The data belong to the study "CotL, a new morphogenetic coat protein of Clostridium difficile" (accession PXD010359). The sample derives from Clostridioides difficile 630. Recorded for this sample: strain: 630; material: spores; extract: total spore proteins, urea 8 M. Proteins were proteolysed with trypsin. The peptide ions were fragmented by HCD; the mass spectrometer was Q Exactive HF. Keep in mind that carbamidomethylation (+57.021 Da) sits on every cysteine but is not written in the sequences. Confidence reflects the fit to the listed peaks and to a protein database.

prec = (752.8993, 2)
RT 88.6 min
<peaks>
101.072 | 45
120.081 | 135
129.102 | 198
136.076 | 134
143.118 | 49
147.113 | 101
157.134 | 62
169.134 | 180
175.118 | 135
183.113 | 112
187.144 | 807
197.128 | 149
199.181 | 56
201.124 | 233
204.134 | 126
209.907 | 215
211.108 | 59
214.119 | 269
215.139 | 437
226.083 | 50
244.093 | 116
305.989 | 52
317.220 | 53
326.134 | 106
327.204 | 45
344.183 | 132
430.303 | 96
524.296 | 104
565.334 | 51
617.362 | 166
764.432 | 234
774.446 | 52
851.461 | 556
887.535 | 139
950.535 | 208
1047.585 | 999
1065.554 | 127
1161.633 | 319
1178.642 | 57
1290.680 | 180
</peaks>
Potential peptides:
  TLENPVSFSELLR | 0.90
Modified residues: none
Precursor error: -6.2 ppm
Source protein: tRNA-2-methylthio-N(6)-dimethylallyladenosine synthase (miaB, Q187U6)
Protein positions: 246-258
Residues the ladder does not order: T1-L2, S9-L12
Peak labels: 175.118: y1, 617.362: y5, 764.432: y6, 851.461: y7, 950.535: y8, 1047.585: y9, 524.296: y9++, 1161.633: y10, 1290.680: y11, 215.139: b2, 344.183: b3, 197.128: b2-H2O, 187.144: a2, 226.083: int(EN-H2O), 244.093: int(EN), 120.081: imm. F